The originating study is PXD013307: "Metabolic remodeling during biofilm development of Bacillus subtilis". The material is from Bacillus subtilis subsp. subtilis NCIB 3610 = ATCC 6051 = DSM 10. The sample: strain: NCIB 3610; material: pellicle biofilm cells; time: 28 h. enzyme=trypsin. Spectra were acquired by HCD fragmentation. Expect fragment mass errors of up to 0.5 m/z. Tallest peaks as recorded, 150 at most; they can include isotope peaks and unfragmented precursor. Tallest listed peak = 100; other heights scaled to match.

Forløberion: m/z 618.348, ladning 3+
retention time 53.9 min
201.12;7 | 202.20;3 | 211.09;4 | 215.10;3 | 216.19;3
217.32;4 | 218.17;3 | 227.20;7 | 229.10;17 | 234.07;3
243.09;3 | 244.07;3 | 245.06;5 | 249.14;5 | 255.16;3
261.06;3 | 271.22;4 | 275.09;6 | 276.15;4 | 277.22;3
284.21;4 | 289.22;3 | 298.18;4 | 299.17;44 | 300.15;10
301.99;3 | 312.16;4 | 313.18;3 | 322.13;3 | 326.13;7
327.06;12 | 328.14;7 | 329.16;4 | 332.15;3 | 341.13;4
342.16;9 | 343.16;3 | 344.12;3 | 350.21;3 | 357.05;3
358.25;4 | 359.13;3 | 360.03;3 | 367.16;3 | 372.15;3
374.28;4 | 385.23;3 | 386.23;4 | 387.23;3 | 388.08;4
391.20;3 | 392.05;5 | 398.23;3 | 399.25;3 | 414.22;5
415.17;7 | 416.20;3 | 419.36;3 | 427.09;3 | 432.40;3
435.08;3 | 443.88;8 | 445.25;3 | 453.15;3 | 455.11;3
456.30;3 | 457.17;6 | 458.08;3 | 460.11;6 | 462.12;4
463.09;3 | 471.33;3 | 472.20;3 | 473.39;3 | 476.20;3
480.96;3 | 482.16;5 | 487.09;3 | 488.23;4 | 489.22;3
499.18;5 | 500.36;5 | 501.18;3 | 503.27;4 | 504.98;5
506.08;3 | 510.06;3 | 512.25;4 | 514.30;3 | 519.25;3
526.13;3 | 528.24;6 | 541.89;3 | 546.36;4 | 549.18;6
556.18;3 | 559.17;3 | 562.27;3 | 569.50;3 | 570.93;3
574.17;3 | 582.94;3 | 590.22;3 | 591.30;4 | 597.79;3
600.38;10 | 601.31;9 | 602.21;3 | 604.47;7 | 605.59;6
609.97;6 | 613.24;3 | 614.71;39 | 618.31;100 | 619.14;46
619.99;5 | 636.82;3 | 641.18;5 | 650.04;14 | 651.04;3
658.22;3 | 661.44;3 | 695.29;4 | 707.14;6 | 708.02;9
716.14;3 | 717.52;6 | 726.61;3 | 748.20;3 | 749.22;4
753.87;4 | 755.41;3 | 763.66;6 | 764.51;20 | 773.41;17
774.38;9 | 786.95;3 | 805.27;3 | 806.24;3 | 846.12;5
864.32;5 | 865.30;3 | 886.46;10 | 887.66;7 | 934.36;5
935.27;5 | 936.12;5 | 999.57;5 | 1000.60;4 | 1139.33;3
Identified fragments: 275.09: y2 +KK; 388.08: y3 +I; 773.41: y7; 886.46: y8 +L; 443.88: y8 2+; 999.57: y9 +L; 614.71: y11 2+ +PM; 650.04: y12 2+ +A; 327.06: b2 +YY; 299.17: a2; 774.38: y7 isotope; 1000.60: y9 isotope
Candidate: YYIDAPMLLGTNLIKK, probability 0.99
PTMs: none | Theoretical neutral mass: 1852.0168 Da | Share of listed intensity explained: 19% | Protein match: Penicillin-binding protein H (pbpH, Q796K8) | Organism: Bacillus subtilis | Observed mass: 1852.022 Da | Residues whose order the peaks leave open: I3-D4, P6-M7, G10-L13